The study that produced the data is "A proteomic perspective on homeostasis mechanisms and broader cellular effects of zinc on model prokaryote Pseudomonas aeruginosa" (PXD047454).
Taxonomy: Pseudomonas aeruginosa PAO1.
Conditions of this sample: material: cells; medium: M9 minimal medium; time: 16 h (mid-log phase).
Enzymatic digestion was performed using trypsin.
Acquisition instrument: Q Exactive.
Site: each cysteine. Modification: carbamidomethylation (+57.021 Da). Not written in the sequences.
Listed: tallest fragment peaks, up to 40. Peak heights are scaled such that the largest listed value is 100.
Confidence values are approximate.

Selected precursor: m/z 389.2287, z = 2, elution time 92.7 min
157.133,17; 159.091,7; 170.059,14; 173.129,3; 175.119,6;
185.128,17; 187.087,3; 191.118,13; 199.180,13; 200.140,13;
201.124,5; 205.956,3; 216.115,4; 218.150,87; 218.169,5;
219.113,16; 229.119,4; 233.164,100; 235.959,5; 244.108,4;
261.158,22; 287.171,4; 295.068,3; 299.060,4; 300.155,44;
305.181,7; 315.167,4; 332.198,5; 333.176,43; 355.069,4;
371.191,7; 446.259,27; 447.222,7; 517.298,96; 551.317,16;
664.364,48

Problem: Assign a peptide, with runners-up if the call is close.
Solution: LFALDAK
Probability: 99%

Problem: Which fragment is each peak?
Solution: internal AL-CO at 157.133 | internal AL at 185.128 | internal FA-CO at 191.118 | y2-H2O at 200.140 | y2-NH3 at 201.124 | y2 at 218.150 | internal FA at 219.113 | internal LD at 229.119 | a2 at 233.164 | b2 at 261.158 | internal ALD at 300.155 | y3-H2O at 315.167 | b3 at 332.198 | y3 at 333.176 | internal ALDA at 371.191 | y4 at 446.259 | internal FALD at 447.222 | y5 at 517.298 | y6 at 664.364

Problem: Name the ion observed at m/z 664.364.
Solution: m/z 664.364 corresponds to y6, i.e. the last 6 residues (FALDAK), charge 1+.

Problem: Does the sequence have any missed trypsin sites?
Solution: Missed sites: 0.

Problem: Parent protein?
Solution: Quinoprotein ethanol dehydrogenase (exaA, Q9Z4J7), residues 114 to 120.

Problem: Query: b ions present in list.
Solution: b2 and b3.